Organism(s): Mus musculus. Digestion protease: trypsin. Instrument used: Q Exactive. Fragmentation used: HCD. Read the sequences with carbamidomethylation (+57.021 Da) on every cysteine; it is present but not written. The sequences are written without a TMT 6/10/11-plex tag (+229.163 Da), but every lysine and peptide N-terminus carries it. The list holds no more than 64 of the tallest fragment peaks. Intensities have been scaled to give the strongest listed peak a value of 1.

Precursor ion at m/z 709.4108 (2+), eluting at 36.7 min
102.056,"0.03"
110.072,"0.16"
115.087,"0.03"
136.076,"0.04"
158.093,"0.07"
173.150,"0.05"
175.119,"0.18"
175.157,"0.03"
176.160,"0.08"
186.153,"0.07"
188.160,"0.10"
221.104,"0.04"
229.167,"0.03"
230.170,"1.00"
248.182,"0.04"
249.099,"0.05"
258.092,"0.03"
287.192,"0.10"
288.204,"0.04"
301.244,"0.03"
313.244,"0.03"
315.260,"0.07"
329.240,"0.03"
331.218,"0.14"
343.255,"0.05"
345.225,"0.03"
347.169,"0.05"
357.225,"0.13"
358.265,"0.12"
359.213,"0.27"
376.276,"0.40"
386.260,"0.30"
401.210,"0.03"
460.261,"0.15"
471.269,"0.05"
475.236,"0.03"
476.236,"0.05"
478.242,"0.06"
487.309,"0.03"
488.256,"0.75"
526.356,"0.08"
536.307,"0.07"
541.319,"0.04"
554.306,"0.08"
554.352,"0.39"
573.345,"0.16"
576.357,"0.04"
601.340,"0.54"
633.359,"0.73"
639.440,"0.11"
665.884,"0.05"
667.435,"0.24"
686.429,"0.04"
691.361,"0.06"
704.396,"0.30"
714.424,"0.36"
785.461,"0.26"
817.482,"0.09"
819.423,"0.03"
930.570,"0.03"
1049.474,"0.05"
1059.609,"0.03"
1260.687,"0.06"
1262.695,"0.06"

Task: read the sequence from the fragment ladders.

For precursor m/z 709.4108 and charge 2+: neutral mass 1416.807 Da.

Starting from water plus a proton (19.018), the y series reads from the C-terminus:
y1 376.276: +357.258 = K(+229.16)
y2 536.307: +160.031 = C(+57.02)
y3 633.359: +97.052 = P
y4 704.396: +71.037 = A
y5 817.482: +113.086 = L/I
y6 930.570: +113.088 = L/I
y7 1059.609: +129.039 = E
Mass difference, last y ion to MH+: 358.21 = E with the terminal +229.16

Reading the b ions from the N-terminus, with a proton (1.007) as the start:
b1 359.213: +358.206 = E with the terminal +229.16
b2 488.256: +129.043 = E
b3 601.340: +113.084 = L/I
b4 714.424: +113.084 = L/I
b5 785.461: +71.037 = A
End of the b ladder to MH+ - H2O: 614.34 = unidentified residues

EEIIAPCK matches; calculated mass 1416.805 Da. The ladders do not distinguish L from I.

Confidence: confident
Fragment annotation: {"y1": 376.28, "y2": 536.31, "y3": 633.36, "y4": 704.40, "y5": 817.48, "y6": 930.57, "y7": 1059.61, "b1": 359.21, "b2": 488.26, "b3": 601.34, "b4": 714.42, "b5": 785.46, "y1-H2O": 358.27, "a1": 331.22, "a2": 460.26, "a3": 573.35, "a4": 686.43, "int PC": 258.09, "Imm-E": 102.06, "intact tag": 230.17}